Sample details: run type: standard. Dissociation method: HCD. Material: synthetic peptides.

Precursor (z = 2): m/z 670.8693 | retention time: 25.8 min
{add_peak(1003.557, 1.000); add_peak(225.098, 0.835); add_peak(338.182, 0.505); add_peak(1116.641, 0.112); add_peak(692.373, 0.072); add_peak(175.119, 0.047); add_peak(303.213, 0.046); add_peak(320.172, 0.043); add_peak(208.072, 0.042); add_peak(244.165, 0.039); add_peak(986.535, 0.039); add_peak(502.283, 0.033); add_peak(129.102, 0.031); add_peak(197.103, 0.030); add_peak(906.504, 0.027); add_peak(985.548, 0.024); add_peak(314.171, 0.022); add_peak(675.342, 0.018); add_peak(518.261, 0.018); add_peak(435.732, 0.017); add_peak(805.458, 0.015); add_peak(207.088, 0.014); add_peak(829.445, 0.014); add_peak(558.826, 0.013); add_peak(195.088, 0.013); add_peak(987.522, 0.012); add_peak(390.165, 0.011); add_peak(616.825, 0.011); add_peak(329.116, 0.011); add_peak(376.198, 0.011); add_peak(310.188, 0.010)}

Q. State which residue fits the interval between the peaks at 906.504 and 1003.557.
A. The gap is 97.053, which matches proline (P), residue mass 97.053.

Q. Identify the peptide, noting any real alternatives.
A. SHIPTLPYEKR
Probability: 99%
Other candidates: none found

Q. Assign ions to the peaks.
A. 175.12 = y1 | 303.21 = y2 | 692.37 = y5 | 805.46 = y6 | 906.50 = y7 | 1003.56 = y8 | 502.28 = y8^2 | 1116.64 = y9 | 558.83 = y9^2 | 225.10 = b2 | 338.18 = b3 | 675.34 = y5-17 | 985.55 = y8-18 | 986.54 = y8-17 | 207.09 = b2-18 | 320.17 = b3-18 | 197.10 = a2 | 310.19 = a3 | 390.17 = internal PYE | 518.26 = internal PYEK

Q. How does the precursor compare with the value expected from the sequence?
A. The expected m/z is 670.8697, making the error -0.6 ppm.